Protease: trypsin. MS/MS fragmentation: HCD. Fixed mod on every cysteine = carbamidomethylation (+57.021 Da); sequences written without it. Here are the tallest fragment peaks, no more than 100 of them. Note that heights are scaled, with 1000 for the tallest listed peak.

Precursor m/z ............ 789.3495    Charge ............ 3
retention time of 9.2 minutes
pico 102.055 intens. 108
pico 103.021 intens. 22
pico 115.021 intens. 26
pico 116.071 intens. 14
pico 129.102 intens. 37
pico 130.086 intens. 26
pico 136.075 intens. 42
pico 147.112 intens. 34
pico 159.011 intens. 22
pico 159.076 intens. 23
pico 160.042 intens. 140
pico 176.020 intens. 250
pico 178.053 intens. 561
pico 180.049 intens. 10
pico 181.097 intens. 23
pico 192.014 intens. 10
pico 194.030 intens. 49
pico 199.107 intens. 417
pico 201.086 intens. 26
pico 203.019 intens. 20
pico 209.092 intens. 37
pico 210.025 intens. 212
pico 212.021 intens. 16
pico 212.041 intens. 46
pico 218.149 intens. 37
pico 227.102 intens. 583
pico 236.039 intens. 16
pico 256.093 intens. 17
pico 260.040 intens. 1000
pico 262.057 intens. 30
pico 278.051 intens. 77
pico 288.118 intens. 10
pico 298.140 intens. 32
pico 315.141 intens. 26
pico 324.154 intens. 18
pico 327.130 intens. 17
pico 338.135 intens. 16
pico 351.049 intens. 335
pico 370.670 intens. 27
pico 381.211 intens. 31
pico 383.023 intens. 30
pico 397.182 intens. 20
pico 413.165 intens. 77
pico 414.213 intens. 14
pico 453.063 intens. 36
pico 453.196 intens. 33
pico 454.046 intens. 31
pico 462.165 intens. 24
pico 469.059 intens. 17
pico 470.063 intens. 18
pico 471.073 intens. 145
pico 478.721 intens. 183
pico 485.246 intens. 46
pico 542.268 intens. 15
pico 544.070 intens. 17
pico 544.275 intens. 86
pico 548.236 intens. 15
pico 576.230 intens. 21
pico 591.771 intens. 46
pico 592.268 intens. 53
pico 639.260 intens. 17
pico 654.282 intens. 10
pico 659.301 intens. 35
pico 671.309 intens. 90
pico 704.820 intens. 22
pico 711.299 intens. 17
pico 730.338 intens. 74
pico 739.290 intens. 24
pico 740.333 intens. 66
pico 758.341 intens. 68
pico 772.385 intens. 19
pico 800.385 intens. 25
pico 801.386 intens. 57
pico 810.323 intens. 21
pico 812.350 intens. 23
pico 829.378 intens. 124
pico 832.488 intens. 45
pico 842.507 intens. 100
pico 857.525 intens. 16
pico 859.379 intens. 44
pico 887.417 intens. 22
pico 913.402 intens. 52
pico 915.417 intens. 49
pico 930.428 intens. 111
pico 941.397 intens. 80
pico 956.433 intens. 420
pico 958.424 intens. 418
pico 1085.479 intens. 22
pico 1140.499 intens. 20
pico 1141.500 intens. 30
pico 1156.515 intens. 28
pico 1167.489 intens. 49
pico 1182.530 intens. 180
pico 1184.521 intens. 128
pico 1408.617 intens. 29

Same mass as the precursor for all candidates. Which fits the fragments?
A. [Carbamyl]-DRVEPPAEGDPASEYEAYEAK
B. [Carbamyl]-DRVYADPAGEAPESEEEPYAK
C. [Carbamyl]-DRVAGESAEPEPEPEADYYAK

C, namely [Carbamyl]-DRVAGESAEPEPEPEADYYAK. b and y ions matched to peaks: 4 for A, 5 for B and 24 for C.

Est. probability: 0.99
Ions assigned:
ion	m/z
y1	147.112
y2	218.149
y3	381.211
y4	544.275
y5	659.301
y6	730.338
y7	859.379
y8	956.433
y8 2+	478.721
y9	1085.479
y10	1182.530
y10 2+	591.771
y12	1408.617
y12 2+	704.820
y17 2+	941.397
b2	315.141
b3	414.213
b4	485.246
b5	542.268
b6	671.309
b7	758.341
b8	829.378
b9	958.424
b11	1184.521
y1-H2O	129.102
y1-NH3	130.086
b3-NH3	397.182
b6-NH3	654.282
b7-H2O	740.333
b7-H2O 2+	370.670
b8-NH3	812.350
b11-NH3	1167.489
a8	801.386
a9	930.428
a11	1156.515
int. ESA	288.118
int. AEP	298.140
int. PEP	324.154
int. PEAD	413.165
int. EPEP	453.196
int. PEADY	576.230
int. PEPEAD	639.260
int. PEADYY	739.290
imm E	102.055
imm Y	136.075
y10 2+ isotope	592.268